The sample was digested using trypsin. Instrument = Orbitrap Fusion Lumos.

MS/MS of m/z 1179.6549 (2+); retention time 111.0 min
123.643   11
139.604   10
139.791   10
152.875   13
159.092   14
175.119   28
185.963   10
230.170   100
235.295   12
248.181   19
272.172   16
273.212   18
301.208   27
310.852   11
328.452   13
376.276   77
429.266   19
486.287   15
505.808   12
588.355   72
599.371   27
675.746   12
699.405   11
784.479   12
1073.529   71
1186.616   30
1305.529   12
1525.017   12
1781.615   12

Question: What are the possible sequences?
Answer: (tmt)-AQGLTEEDIVFLPQPDK(tmt), 99%

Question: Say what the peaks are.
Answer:
m/z 230.170: cleaved tag
m/z 273.212: a_1+
m/z 301.208: b_1+
m/z 376.276: y_1+
m/z 429.266: b_2+
m/z 486.287: b_3+
m/z 588.355: y_3+
m/z 599.371: b_4+
m/z 1073.529: b_8+
m/z 1186.616: b_9+